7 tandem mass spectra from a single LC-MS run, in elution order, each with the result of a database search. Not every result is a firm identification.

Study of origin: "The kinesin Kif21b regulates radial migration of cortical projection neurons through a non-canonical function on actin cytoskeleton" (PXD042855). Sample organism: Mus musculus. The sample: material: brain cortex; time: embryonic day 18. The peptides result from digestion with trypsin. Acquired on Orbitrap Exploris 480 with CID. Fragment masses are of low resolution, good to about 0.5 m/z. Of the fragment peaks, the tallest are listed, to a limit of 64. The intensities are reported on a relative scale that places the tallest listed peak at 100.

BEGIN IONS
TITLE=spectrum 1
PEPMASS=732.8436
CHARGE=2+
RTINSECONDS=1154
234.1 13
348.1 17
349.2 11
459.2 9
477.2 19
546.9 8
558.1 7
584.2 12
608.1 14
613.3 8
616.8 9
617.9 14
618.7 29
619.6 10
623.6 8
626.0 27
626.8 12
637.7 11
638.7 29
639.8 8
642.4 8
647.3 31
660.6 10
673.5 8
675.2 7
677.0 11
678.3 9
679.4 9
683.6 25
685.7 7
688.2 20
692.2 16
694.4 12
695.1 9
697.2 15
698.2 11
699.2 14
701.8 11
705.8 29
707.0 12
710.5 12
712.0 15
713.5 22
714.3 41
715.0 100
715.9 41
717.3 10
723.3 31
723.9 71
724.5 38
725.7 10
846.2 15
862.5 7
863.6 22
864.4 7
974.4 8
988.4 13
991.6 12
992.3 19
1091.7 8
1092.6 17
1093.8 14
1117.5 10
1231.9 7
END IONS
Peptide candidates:
- VDGTTQQ(+0.98)SGIENSK (90%)
- VDGTTQ(+0.98)QSGIENSK (5%)
The doubt is over which residue is modified.
Modified residues: deamidation on Q7 | Intensity explained: 34% | Stretches of unproven order: V1-D2, G3-T4, Q7-S8, G9-I10, S13-K14
Peaks accounted for for the first candidate: y2 at 234.1, y3 at 348.1, y4-H2O at 459.2, y4 at 477.2, y10++ at 546.9, b6-H2O at 584.2, y12++ at 626.0, y6 at 647.3, b7-NH3 at 714.3, y7-NH3 at 717.3, p-H2O++ at 723.9, y8-NH3 at 846.2, y8 at 863.6, y8 13C at 864.4, y9-NH3 at 974.4, b10 at 988.4, y9 at 991.6, y10 at 1092.6, y10 13C at 1093.8, b11 at 1117.5

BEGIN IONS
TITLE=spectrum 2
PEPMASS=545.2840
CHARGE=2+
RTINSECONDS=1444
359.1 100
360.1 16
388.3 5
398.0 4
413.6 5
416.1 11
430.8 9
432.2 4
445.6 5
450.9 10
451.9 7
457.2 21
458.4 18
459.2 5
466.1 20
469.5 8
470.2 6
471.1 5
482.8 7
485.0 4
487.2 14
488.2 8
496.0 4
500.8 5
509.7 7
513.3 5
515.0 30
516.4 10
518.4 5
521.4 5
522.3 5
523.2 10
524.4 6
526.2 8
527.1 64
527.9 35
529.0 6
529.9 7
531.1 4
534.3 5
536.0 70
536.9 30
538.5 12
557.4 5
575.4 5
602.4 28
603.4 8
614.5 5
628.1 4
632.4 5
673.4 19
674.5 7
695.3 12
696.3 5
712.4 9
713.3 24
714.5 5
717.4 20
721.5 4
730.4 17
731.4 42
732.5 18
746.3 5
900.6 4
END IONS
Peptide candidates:
- VFLQDNPTR (75%)
- another sequence or form (25%)
Peaks accounted for: y4 at 487.2, p-H2O++ at 536.0, y5 at 602.4, y6-H2O at 712.4, y6-NH3 at 713.3, b6 at 717.4, y6 at 730.4

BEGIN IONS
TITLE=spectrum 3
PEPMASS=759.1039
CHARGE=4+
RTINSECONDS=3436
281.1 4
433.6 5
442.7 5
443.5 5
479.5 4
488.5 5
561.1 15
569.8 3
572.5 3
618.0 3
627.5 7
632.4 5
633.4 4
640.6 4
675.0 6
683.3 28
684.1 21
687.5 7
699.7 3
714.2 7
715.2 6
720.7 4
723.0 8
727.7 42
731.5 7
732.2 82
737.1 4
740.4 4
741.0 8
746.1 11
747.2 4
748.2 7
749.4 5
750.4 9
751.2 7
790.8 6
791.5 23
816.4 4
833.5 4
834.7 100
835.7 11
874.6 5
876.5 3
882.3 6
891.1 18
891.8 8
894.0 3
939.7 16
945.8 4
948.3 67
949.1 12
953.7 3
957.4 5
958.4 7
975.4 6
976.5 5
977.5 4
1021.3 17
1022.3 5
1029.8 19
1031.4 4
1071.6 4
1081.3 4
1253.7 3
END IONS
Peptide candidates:
- TPQNSADC(+57.02)TYN(+0.98)LSSTLTLTSTQYNSHK (20%)
- TPQNSADC(+57.02)TYNLSSTLTLTSTQYNSHK with an M+1 precursor (20%)
- TPQNSADC(+57.02)TYNLSSTLTLTSTQYN(+0.98)SHK (20%)
- TPQNSADC(+57.02)TYNLSSTLTLTSTQ(+0.98)YNSHK (20%)
- another sequence or form (20%)
Peaks accounted for for the first candidate: b7 at 714.2, b13++ at 727.7, y14++ at 790.8, y15++ at 834.7, y16++ at 891.1, y17-H2O++ or y25-H2O+++ at 939.7, y17++ at 948.3, b9-H2O at 957.4, b9-NH3 at 958.4, b9 at 975.4, b9 13C at 976.5, y18-H2O++ at 1021.3, y18++ at 1029.8

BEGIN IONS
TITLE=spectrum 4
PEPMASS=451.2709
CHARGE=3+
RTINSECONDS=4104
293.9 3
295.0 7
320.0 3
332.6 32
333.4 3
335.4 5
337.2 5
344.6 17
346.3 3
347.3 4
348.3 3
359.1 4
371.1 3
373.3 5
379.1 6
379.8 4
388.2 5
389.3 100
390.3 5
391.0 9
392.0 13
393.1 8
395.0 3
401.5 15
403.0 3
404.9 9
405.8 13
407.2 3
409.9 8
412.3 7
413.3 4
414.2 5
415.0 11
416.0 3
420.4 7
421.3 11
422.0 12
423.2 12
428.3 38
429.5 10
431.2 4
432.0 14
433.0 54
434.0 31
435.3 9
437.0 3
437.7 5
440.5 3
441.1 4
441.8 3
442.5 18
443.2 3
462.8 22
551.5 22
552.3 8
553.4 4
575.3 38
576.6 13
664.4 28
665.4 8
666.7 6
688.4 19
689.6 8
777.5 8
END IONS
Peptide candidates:
- PVAPSVLLFPPSK (75%)
- another sequence or form (25%)
Peaks accounted for: b7++ at 332.6, y6++ at 344.6, b8++ at 389.3, y7++ at 401.5, y4 at 428.3, y4 13C at 429.5, b9++ at 462.8, y5 at 575.3, b7 at 664.4, b7 13C at 665.4, y6 at 688.4, y6 13C at 689.6, b8 at 777.5

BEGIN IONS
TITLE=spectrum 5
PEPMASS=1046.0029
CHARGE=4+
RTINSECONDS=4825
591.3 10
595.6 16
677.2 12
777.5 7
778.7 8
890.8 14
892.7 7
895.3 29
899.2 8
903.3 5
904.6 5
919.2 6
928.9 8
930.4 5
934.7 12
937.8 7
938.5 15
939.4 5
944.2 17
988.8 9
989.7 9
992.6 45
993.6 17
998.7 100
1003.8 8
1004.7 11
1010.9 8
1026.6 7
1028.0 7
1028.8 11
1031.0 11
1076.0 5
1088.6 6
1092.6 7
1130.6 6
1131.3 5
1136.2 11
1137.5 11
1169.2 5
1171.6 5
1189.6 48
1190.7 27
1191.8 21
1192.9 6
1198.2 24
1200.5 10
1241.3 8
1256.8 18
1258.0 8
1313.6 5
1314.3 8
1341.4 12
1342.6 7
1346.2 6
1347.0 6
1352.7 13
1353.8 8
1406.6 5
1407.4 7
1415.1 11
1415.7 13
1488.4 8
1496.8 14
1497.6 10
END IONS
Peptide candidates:
- VYTM(+15.99)GPPREELSSRSVSLTC(+57.02)MINGFYPSDISVEWEK (20%)
- VYTMGPPREELSSRSVSLTC(+57.02)M(+15.99)INGFYPSDISVEWEK (15%)
- another sequence or form (65%)
The doubt is over which residue is modified.
Peaks accounted for for the first candidate: y4 at 591.3, y10++ at 595.6, y11++ at 677.2, y6 at 777.5, y15++ at 892.7, b25+++ at 944.2, b26-H2O+++ or b26-NH3+++ at 992.6, b18++ at 1003.8, y9 at 1092.6, y10-H2O at 1171.6, y10 at 1189.6, y10 13C at 1190.7, y11 at 1352.7, y11 13C at 1353.8, b25++ at 1415.1, b26++ at 1496.8

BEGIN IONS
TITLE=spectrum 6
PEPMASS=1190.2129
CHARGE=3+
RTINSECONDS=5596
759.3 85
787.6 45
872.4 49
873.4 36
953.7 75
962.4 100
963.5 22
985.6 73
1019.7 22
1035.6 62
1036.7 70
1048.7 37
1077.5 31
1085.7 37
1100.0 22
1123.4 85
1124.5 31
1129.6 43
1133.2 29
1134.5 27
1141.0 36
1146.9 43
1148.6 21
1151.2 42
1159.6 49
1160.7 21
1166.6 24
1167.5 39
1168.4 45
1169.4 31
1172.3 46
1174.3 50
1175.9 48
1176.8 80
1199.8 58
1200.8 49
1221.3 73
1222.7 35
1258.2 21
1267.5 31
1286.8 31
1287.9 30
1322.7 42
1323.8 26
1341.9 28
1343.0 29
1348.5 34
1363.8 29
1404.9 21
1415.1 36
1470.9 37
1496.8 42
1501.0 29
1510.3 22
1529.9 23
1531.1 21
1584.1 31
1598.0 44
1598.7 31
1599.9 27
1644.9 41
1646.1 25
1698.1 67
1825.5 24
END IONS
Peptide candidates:
- TPEVTC(+57.02)VVVDVSQ(+0.98)DDPEVQFTWYIN(+0.98)NEQVR (30%)
- TPEVTC(+57.02)VVVDVSQ(+0.98)DDPEVQ(+0.98)FTWYINNEQVR (25%)
- TPEVTC(+57.02)VVVDVSQ(+0.98)DDPEVQFTWYINN(+0.98)EQVR (20%)
- TPEVTC(+57.02)VVVDVSQDDPEVQFTWYIN(+0.98)NEQVR with an M+1 precursor (10%)
- another sequence or form (15%)
Peaks accounted for for the first candidate: b7 at 787.6, b16++ at 872.4, b9 at 985.6, y8-NH3 at 1019.7, y8 at 1036.7, y17++ at 1077.5, y18-H2O++ at 1133.2, b21++ at 1174.3, b11 at 1199.8, b11 13C at 1200.8, y9 at 1222.7, b22-H2O++ at 1258.2, b22++ at 1267.5, b12 at 1286.8, b12 13C at 1287.9, y11 at 1470.9, y12 at 1598.7, y12 13C at 1599.9, y13 or b29++ at 1698.1

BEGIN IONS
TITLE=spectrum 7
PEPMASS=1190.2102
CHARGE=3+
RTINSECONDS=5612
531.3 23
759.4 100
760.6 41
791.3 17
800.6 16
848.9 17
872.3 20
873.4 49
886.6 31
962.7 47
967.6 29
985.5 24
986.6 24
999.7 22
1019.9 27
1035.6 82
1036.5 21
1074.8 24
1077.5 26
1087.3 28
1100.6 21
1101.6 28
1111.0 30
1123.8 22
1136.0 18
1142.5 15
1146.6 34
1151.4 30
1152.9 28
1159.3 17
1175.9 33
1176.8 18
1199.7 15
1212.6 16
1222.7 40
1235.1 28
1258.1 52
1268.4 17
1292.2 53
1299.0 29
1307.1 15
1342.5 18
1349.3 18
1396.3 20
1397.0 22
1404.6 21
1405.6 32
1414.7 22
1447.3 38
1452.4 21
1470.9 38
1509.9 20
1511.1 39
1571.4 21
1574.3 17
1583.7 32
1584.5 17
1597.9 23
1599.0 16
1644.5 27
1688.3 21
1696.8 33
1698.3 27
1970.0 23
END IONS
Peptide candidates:
- TPEVTC(+57.02)VVVDVSQ(+0.98)DDPEVQFTWYIN(+0.98)NEQVR (25%)
- TPEVTC(+57.02)VVVDVSQ(+0.98)DDPEVQFTWYINN(+0.98)EQVR (20%)
- TPEVTC(+57.02)VVVDVSQDDPEVQ(+0.98)FTWYIN(+0.98)NEQVR (15%)
- TPEVTC(+57.02)VVVDVSQDDPEVQ(+0.98)FTWYINN(+0.98)EQVR (10%)
- another sequence or form (30%)
The doubt is over which residue is modified.
Peaks accounted for for the first candidate: y4 at 531.3, b16++ at 872.3, y7 at 873.4, b8 at 886.6, y15++ at 962.7, b9-H2O at 967.6, b9 at 985.5, y16++ at 1019.9, y17++ at 1077.5, b10 at 1100.6, b20++ at 1123.8, b11 at 1199.7, y9 at 1222.7, y20++ at 1235.1, b22-H2O++ at 1258.1, y22++ at 1342.5, b24-H2O++ at 1396.3, b24++ at 1405.6, y11 at 1470.9, b26-H2O++ at 1511.1